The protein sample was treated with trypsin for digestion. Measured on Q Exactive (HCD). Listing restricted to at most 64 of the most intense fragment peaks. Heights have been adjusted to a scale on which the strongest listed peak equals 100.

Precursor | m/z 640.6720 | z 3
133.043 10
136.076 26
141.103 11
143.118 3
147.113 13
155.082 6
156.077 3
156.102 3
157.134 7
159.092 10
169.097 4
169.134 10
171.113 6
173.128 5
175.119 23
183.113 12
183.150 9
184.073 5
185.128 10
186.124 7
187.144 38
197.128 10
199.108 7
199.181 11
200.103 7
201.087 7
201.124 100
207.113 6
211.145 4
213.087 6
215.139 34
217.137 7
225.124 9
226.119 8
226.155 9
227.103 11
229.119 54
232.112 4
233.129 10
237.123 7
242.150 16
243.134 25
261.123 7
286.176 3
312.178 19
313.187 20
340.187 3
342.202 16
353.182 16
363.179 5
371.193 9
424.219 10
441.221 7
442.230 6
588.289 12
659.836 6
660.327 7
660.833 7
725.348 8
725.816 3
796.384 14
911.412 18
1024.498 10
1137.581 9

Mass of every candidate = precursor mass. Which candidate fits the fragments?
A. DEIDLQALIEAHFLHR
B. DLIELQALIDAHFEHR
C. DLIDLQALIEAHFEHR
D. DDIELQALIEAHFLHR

DLIELQALIDAHFEHR, labeled B. b and y ions with a match: 2 for A, 12 for B, 9 for C and 2 for D.

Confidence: 0.99
Fragment assignments: 175.12 [y1], 201.12 [a2], 229.12 [b2], 312.18 [y2], 313.19 [int LQA], 342.20 [b3], 353.18 [int ELQ-H2O], 363.18 [y5 2+], 371.19 [int ELQ], 441.22 [y3], 442.23 [int ELQA], 588.29 [y4], 659.84 [y11-H2O 2+], 660.33 [y11-NH3 2+], 660.83 [y11-NH3 2+ isotope], 725.35 [y5], 796.38 [y6], 911.41 [y7], 1024.50 [y8], 1137.58 [y9]